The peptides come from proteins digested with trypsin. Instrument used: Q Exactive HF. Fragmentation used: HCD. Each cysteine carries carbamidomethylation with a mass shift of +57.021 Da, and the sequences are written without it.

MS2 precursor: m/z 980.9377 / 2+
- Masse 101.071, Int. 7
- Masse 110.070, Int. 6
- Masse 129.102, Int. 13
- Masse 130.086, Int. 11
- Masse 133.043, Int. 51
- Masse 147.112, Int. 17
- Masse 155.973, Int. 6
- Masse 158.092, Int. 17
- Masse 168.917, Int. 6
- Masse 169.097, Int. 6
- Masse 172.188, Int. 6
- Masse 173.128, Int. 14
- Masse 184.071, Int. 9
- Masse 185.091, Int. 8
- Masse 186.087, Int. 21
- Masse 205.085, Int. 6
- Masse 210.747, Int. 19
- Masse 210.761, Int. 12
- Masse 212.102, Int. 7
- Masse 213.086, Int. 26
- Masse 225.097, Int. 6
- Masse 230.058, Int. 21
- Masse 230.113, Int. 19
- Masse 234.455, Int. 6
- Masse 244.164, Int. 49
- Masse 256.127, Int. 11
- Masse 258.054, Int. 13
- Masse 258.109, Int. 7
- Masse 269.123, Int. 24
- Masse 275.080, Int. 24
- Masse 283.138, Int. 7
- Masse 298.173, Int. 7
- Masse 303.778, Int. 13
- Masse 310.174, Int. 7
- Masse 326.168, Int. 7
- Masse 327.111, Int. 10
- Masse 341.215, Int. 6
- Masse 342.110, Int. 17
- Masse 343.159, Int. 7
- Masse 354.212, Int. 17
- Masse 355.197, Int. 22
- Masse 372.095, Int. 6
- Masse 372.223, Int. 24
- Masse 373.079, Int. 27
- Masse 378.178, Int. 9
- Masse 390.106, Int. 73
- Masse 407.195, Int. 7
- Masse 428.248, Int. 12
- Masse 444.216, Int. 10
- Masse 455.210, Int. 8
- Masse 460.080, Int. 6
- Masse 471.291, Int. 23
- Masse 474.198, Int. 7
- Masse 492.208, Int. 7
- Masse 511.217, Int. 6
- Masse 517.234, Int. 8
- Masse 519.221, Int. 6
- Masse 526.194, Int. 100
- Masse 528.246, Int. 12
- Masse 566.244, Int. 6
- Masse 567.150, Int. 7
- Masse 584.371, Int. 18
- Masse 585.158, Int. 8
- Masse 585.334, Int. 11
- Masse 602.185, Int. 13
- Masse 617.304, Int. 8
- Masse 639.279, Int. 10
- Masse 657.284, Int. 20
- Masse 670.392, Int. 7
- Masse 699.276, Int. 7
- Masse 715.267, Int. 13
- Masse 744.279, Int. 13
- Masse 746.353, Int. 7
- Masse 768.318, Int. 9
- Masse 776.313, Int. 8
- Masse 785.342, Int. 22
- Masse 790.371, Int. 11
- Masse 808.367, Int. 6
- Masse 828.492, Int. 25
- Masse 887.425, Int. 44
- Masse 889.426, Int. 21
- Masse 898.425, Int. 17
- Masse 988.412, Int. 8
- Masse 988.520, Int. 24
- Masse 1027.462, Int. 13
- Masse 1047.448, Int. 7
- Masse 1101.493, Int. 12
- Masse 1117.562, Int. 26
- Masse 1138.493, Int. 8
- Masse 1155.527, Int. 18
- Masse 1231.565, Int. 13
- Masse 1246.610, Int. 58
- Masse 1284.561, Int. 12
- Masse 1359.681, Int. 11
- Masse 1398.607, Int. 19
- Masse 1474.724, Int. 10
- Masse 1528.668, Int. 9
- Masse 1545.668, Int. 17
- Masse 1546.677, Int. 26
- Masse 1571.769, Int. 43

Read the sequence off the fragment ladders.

Taking the precursor at m/z 980.9377 with its charge of 2+, we get a neutral mass of 1959.861 Da.

y series, read from the C-terminus, starting from water plus a proton (19.018):
y1 147.112: +128.094 = K
y2 244.164: +97.052 = P
y3 372.223: +128.059 = Q
y4 471.291: +99.068 = V
y5 584.371: +113.080 = L/I
y7 828.492: +244.121 = a gap, perhaps F + P, or L/I + M
y8 988.520: +160.028 = C(+57.02)
y9 1117.562: +129.042 = E
y10 1246.610: +129.048 = E
y11 1359.681: +113.071 = L/I
y12 1474.724: +115.043 = D
y13 1571.769: +97.045 = P
Delta (MH+ - last y): 389.10 = an unread stretch

From the N-terminus, the b series, with one proton (1.007) as its origin:
b2 275.080: +274.073 = a gap, perhaps C(+57.02) + N
b3 390.106: +115.026 = D
b5 602.185: +212.079 = a gap, perhaps D + P
b6 715.267: +113.082 = L/I

Reading, N- to C-terminus: [gap 274.073]DPDLEEC[gap 244.121]LVQPK (unresolved stretches are given as masses). L = Leu or Ile.

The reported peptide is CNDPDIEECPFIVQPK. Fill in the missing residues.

Gap 274.073 -> C(cam)N (274.074)
Gap 244.121 -> PF (244.121)
Its calculated mass is 1959.871 Da, and the precursor gives 1959.861.

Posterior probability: 99%
Fragment ions: b3 at 390.106 | y10 at 1246.610 | a1 at 133.043 | y2 at 244.164 | y13 at 1571.769 | b3-NH3 at 373.079 | y9 at 1117.562 | y7 at 828.492 | y3 at 372.223 | y8 at 988.520 | b2 at 275.080 | y4 at 471.291 | y3-NH3 at 355.197 | y5 at 584.371 | y1 at 147.112 | y3-H2O at 354.212 | b2-NH3 at 258.054 | y1-H2O at 129.102 | b5 at 602.185 | PDIEEC internal at 744.279 | b6 at 715.267 | y1-NH3 at 130.086 | PFIVQ internal at 585.334 | y11 at 1359.681 | y12 at 1474.724 | PDIE internal at 455.210 | b5-NH3 at 585.158 | immonium Q at 101.071 | PDI internal at 326.168 | b3-H2O at 372.095 | IVQ internal at 341.215